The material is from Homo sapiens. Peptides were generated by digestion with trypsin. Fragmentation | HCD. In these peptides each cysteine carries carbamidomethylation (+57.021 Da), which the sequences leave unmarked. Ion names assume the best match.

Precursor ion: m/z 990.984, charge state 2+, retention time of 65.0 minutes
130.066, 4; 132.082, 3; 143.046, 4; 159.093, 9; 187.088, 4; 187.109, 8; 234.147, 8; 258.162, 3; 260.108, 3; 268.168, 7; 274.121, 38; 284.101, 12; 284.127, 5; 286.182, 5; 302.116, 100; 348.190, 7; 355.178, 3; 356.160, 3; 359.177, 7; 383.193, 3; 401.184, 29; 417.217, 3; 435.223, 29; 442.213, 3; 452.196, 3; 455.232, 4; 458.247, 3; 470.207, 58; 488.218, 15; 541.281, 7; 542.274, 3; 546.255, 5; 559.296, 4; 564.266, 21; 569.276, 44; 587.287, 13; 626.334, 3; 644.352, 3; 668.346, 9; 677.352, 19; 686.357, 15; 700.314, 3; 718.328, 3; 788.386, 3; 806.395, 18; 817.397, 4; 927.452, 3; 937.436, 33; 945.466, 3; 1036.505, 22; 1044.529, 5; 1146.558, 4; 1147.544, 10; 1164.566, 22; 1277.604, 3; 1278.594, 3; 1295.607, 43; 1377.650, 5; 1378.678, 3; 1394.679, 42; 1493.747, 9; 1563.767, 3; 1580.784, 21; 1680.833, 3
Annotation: Imm-W = 159.093, VS internal = 187.109, y(2) = 234.147, MQ internal = 260.108, a(2) = 274.121, b(2) = 302.116, y(3) = 348.190, VMQ internal = 359.177, b(3) = 401.184, y(4)-18 = 417.217, y(4) = 435.223, VVMQ internal = 458.247, b(4)-18 = 470.207, b(4) = 488.218, y(5)-18 = 546.255, y(5) = 564.266, b(5)-18 = 569.276, b(5) = 587.287, b(6)-18 = 668.346, y(6) = 677.352, b(6) = 686.357, y(7)-18 = 788.386, y(7) = 806.395, b(7) = 817.397, b(8)-18 = 927.452, y(8) = 937.436, b(8) = 945.466, y(9) = 1036.505, b(9) = 1044.529, y(10)-18 = 1146.558, y(10)-17 = 1147.544, y(10) = 1164.566, y(11)-18 = 1277.604, y(11) = 1295.607, y(12)-17 = 1377.650, y(12) = 1394.679, y(13) = 1493.747, y(14) = 1580.784
Rank 1: DWVSVVMQVMELESNSK (very strong)
Calculated mass: 1979.9332 Da
Share of listed intensity explained: 87%
Backbone bonds with an ion: 14 of 16
Source protein: Angiopoietin-related protein 7 (ANGPTL7, O43827)
Protein's organism: Homo sapiens
Neutral mass: 1979.953 Da
Residues the ladder does not order: D1-W2, S16-K17